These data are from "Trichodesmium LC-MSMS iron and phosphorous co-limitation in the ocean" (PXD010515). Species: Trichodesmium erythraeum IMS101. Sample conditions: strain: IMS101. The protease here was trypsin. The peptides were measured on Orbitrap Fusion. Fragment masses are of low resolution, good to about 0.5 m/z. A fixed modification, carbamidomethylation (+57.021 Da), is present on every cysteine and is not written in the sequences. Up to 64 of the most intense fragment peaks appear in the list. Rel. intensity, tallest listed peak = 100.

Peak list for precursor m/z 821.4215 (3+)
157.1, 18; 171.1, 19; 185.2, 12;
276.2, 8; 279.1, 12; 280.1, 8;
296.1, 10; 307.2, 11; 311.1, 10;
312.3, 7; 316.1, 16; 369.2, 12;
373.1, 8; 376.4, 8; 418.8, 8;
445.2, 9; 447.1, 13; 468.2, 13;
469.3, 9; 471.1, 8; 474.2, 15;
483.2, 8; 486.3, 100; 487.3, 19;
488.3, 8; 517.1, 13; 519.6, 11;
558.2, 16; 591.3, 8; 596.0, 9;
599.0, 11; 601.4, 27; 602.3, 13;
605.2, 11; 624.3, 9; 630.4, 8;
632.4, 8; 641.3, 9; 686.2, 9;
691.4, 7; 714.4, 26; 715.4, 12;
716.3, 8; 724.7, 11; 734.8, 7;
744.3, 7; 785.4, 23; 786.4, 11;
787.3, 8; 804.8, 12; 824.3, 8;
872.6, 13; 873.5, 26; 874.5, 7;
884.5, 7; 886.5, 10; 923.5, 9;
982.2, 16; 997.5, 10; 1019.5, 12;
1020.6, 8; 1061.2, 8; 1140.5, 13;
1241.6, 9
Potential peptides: {"ALATDADILLMDEAFSALDPLTR": "90%"}
PTMs: none | Precursor mass error: +0.7 ppm | Cleavages seen: 10 of 22 | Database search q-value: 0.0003 | Taxon: Trichodesmium erythraeum
Explained peaks:
m/z 276.2: y2 +TR
m/z 486.3: y4 +PL
m/z 601.4: y5 +D
m/z 714.4: y6 +L
m/z 785.4: y7 +A
m/z 872.6: y8 +S
m/z 1019.5: y9 +F
m/z 185.2: b2 +AL
m/z 884.5: b9
m/z 997.5: b10 +L
m/z 157.1: a2 or y1-H2O
m/z 487.3: y4 M+1
m/z 602.3: y5 M+1
m/z 715.4: y6 M+1
m/z 786.4: y7 M+1
m/z 1020.6: y9 M+1